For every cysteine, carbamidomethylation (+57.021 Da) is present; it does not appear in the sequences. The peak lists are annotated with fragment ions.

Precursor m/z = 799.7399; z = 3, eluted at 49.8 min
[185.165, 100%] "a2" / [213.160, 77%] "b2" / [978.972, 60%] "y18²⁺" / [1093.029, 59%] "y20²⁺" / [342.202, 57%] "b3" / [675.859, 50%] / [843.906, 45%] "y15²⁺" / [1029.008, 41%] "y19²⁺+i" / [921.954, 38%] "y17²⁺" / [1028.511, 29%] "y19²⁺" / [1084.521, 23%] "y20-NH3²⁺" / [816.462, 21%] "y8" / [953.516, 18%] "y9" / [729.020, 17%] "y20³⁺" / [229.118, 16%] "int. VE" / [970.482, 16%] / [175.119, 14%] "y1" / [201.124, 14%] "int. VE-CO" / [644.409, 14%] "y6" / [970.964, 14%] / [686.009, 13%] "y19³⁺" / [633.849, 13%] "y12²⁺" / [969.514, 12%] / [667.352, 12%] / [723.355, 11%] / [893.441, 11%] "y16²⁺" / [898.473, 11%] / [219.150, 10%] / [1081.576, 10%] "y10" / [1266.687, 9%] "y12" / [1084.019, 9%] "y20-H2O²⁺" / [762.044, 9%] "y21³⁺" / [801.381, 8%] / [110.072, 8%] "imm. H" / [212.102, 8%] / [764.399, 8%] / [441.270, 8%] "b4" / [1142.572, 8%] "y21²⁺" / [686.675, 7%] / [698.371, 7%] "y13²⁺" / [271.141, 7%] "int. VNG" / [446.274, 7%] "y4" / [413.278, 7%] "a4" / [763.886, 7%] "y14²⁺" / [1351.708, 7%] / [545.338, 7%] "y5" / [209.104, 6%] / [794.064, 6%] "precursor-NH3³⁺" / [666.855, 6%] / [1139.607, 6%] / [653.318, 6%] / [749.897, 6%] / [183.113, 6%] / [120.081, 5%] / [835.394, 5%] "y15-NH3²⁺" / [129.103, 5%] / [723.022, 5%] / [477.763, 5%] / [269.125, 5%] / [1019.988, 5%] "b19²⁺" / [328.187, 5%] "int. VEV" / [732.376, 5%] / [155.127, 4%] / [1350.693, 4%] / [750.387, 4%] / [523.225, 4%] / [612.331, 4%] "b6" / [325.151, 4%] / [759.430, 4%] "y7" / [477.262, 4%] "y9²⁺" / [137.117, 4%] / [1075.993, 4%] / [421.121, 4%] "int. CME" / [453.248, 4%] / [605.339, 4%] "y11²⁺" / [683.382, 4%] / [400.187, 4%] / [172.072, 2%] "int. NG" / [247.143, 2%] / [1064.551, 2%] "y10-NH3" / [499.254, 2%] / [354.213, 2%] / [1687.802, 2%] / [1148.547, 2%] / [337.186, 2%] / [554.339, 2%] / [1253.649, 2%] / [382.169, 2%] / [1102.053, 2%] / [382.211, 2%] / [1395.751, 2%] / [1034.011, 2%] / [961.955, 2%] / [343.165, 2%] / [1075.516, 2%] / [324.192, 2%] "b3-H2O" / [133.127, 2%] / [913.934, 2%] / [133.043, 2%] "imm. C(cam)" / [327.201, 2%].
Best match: IVEVNGVCMEGKQHGDVVSAIR - near certain, 99%
Chemical formula: C100H169N31O33S2; Theoretical neutral mass: 2396.1940 Da; Backbone bonds with an ion: 20 of 21; Protein: Na(+)/H(+) exchange regulatory cofactor NHE-RF1 (NHERF1, O14745); Residues: 199-220

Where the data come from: The sample material stems from Homo sapiens. Sample details: extract: whole proteome; method: triplex SILAC (light/medium/heavy), basic reversed-phase fractionation, Q Exactive; silac mix: light DMSO, medium lenalidomide 1 uM, heavy lenalidomide 10 uM; fraction: 08. Proteins were subjected to digestion with trypsin. Tandem mass spectra were obtained by HCD.